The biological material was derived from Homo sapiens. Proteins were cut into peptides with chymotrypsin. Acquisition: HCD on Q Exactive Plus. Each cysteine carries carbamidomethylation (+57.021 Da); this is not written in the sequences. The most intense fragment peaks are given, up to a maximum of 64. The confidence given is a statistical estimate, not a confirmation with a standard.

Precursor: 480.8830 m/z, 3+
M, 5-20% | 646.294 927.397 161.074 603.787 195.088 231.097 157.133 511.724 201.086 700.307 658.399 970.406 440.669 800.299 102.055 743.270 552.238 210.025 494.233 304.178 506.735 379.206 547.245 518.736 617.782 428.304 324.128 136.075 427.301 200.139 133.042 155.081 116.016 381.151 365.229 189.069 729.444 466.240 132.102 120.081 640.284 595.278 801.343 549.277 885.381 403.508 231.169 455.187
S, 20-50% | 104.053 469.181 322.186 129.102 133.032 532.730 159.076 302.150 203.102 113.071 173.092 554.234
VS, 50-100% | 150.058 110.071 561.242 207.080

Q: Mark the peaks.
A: y1 150.058, y2 207.080, y7 700.307, b3 322.186, b4 379.206, b6 640.284, b9 927.397, b10^2 532.730, b11^2 561.242, b12^2 617.782, b13^2 646.294, y2-H2O 189.069, y3-H2O 302.150, b3-H2O 304.178, b11-H2O^2 552.238, a2 157.133, GT internal 159.076, HG internal 195.088, GEH internal 324.128, GEHG internal 381.151, immonium E 102.055, immonium M 104.053, immonium H 110.071, immonium C(cam) 133.042

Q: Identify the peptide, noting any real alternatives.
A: ALHGTCTGEHGIGM
Confidence in the match: secure, 99%

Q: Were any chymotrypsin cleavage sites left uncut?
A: 1 altogether: after L2.

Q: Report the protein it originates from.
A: Probable D-lactate dehydrogenase, mitochondrial (LDHD, Q86WU2), residues 457 to 470.

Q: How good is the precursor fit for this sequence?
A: The expected m/z is 480.8835, making the error -1.0 ppm.

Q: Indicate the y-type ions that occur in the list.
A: y1, y2 and y7.